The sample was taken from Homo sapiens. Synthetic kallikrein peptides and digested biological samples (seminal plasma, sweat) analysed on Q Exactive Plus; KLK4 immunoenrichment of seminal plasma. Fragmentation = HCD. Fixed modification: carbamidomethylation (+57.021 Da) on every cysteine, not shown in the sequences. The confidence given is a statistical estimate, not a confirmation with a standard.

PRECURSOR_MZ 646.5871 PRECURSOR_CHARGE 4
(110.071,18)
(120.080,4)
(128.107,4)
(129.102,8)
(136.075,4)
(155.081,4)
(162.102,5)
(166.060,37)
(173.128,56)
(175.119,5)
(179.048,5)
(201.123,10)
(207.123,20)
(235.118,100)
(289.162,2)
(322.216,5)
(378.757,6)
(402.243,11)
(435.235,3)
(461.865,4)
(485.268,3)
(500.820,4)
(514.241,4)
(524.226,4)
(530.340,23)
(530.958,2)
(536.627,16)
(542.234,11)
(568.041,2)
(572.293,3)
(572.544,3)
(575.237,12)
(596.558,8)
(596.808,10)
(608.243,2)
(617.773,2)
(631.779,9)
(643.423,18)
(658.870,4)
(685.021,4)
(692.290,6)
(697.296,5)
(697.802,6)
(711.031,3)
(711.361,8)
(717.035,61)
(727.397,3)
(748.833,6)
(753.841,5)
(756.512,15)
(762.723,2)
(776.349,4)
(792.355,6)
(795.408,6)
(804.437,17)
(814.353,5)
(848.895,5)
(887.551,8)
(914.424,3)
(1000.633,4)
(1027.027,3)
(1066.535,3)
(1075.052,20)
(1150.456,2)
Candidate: SIPHPGYSHPGHSNDLMLIKLNR
P(correct): 0.80
Could also be: SIPHPGYSHPGHSNN(deam)LMLIKLNR - 0.05; something else - 0.15
Neutral mass: 2582.319 Da
Labelled peaks for the first candidate:
175.119: y1
289.162: y2
402.243: y3
530.340: y4
643.423: y5
322.216: y5^2
756.512: y6
378.757: y6^2
887.551: y7
1000.633: y8
500.820: y8^2
658.870: y11^2
727.397: y12^2
485.268: y12^3
804.437: y14^2
536.627: y14^3
1075.052: y19^2
717.035: y19^3
762.723: y20^3
572.293: y20^4
596.558: y21^4
201.123: b2
435.235: b4
792.355: b15^2
848.895: b16^2
1066.535: y19-NH3^2
173.128: a2
155.081: internal-PG
207.123: internal-PH-CO
235.118: internal-PH
542.234: internal-PGYSH
608.243: internal-PGHSND
110.071: imm H
136.075: imm Y
572.544: y20^4 13C
596.808: y21^4 13C